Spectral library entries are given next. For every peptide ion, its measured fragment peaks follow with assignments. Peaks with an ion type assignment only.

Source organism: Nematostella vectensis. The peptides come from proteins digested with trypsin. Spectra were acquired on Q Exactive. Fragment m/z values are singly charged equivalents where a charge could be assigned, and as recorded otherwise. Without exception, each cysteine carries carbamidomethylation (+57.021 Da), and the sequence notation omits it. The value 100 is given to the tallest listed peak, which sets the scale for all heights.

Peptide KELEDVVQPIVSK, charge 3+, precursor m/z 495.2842
[129.102, 23] [y1-H2O] [130.086, 5] [y1-NH3] [147.113, 11] [y1] [183.149, 22] [int(PI-CO)] [187.108, 6] [int(VS)] [211.144, 30] [int(PI)] [216.134, 5] [y2-H2O] [228.135, 13] [int(VQ)] [234.145, 29] [y2] [240.134, 6] [b2-H2O]
[258.144, 5] [b2] [272.178, 14] [y5^2] [310.213, 14] [int(PIV)] [333.213, 38] [y3] [339.201, 4] [int(QPI)] [344.147, 2] [int(EDV)] [358.161, 4] [int(LED)] [371.229, 4] [b3] [397.244, 5] [int(PIVS)] [435.272, 7] [y8^2]
[446.297, 7] [y4] [457.228, 6] [int(LEDV)] [500.271, 8] [b4] [543.350, 100] [y5] [597.287, 8] [b5-H2O] [615.299, 46] [b5] [653.397, 32] [y6-H2O] [654.383, 48] [y6-NH3] [671.408, 12] [y6] [686.372, 9] [a6]
[696.353, 14] [b6-H2O] [714.366, 95] [b6] [770.475, 7] [y7] [813.434, 27] [b7] [941.487, 2] [b8]
Reliability: 99%

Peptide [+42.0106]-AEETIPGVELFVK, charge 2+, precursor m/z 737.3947
[102.055, 10] [imm(E)] [114.055, 11] [b1] [120.081, 9] [imm(F)] [129.102, 8] [y1-H2O] [130.086, 2] [y1-NH3] [147.113, 5] [y1] [155.081, 1] [int(PG)] [203.103, 1] [int(ET-CO)] [213.087, 8] [int(ET-H2O)] [231.097, 1] [int(ET)]
[241.081, 6] [int(EE-H2O)] [243.097, 21] [b2] [246.181, 2] [y2] [254.150, 3] [int(PGV)] [259.092, 10] [int(EE)] [342.130, 26] [int(EET-H2O)] [360.140, 2] [int(EET)] [372.140, 16] [b3] [383.192, 13] [int(PGVE)] [390.201, 2] [int(ELF)]
[393.250, 4] [y3] [455.177, 68] [b4-H2O] [473.188, 16] [b4] [489.273, 1] [int(VELF)] [496.276, 9] [int(PGVEL)] [506.336, 4] [y4] [568.261, 10] [b5-H2O] [635.370, 4] [y5] [643.344, 14] [int(PGVELF)] [791.469, 1] [y7]
[888.517, 100] [y8] [1001.600, 5] [y9] [1102.653, 5] [y10]
Reliability: 99%

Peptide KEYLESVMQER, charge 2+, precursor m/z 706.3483
[101.107, 4] [a1] [136.075, 6] [imm(Y)] [175.119, 15] [y1] [240.134, 15] [b2-H2O] [241.117, 2] [b2-NH3] [258.144, 9] [b2] [403.198, 2] [b3-H2O] [421.206, 5] [b3] [432.215, 1] [y3] [563.260, 7] [y4]
[662.328, 2] [y5] [749.360, 22] [y6] [860.382, 2] [y7-H2O] [878.398, 25] [y7] [991.491, 18] [y8] [1154.546, 18] [y9] [1283.592, 10] [y10] [1411.678, 100] [prec]
Reliability: 99%

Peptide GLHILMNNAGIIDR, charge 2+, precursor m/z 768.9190
[110.072, 36] [imm(H)] [143.118, 3] [a2] [171.113, 3] [b2] [175.119, 22] [y1] [223.155, 14] [int(LH-CO)] [251.150, 16] [int(LH)] [290.163, 24] [b3-H2O] [308.172, 100] [b3] [364.233, 4] [int(LHI)] [393.260, 11] [a4]
[403.230, 5] [y3] [421.256, 38] [b4] [506.346, 4] [a5] [534.340, 15] [b5] [573.336, 5] [y5] [606.335, 6] [y11-H2O^2] [644.375, 4] [y6] [665.379, 3] [b6] [758.413, 8] [y7] [872.457, 25] [y8]
[1003.498, 48] [y9] [1099.551, 5] [y10-NH3] [1116.582, 85] [y10] [1229.668, 36] [y11] [1366.724, 26] [y12] [1536.824, 30] [prec]
Reliability: 99%

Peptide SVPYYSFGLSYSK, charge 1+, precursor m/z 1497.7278
[261.123, 5] [int(PY)] [397.207, 3] [y3] [424.187, 7] [int(PYY)] [484.240, 11] [y4] [511.218, 5] [int(PYYS)] [597.324, 6] [y5] [654.346, 27] [y6] [679.305, 3] [b6-H2O] [715.308, 5] [int(PYYSFG)] [801.413, 18] [y7]
[826.378, 3] [b7-H2O] [883.398, 10] [b8-H2O] [888.444, 27] [y8] [996.476, 9] [b9-H2O] [1051.505, 15] [y9] [1083.516, 8] [b10-H2O] [1246.583, 5] [b11-H2O] [1293.603, 4] [y11-H2O] [1311.625, 100] [y11] [1479.719, 18] [prec-H2O]
Reliability: 99%

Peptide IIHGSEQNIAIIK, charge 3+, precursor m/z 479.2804
[74.061, 7] [y1^2] [84.045, 19] [imm(E-H2O)] [84.081, 17] [imm(K-NH3)] [86.097, 100] [imm(L/I)] [87.056, 8] [imm(N)] [101.071, 16] [imm(Q)] [102.055, 9] [imm(E)] [110.072, 24] [imm(H)] [129.102, 23] [y1-H2O] [130.086, 15] [y1-NH3]
[147.113, 25] [y1] [199.180, 5] [a2] [242.186, 3] [y2-H2O] [260.196, 21] [y2] [299.172, 2] [int(NIA)] [364.235, 4] [b3] [373.280, 1] [y3] [444.319, 10] [y4] [557.400, 1] [y5] [637.330, 2] [b6]
[671.445, 1] [y6]
Reliability: 99%